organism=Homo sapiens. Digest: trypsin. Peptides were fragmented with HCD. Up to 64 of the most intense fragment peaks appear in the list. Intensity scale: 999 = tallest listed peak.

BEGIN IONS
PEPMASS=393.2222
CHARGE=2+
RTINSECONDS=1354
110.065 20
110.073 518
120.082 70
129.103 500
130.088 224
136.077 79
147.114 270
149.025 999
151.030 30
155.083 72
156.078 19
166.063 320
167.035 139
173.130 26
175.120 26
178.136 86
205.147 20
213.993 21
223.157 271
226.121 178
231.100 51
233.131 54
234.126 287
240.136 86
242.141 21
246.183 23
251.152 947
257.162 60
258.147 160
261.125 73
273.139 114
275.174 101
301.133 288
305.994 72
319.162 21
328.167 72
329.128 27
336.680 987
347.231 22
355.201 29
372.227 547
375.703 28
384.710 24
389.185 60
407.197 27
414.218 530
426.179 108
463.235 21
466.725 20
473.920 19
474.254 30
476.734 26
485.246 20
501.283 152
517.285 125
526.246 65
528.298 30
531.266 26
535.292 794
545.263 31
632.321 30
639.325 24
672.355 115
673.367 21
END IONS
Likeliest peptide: LHYPQK
Confidence: 99%
Competing matches: nothing close
Modified residues: none
Chemical formula: C37H56N10O9
Cleavages seen: 5 of 5
Protein match: Procollagen-lysine,2-oxoglutarate 5-dioxygenase 1 (PLOD1, Q02809)
Taxon: Homo sapiens
Observed mass: 784.430 Da
Fragment matches: 110.073 H immonium | 129.103 y1-H2O | 130.088 y1-NH3 | 136.077 Y immonium | 147.114 y1 | 223.157 a2 | 226.121 int. PQ | 233.131 int. YP-CO | 251.152 b2 | 257.162 y2-H2O | 258.147 y2-NH3 | 261.125 int. YP | 273.139 int. HY-CO | 275.174 y2 | 301.133 int. HY | 328.167 y5-NH3++ | 336.680 y5++ | 355.201 y3-NH3 | 372.227 y3 | 384.710 prec-NH3++ | 389.185 int. YPQ | 414.218 b3 | 517.285 y4-H2O | 526.246 int. HYPQ | 535.292 y4 | 639.325 b5 | 672.355 y5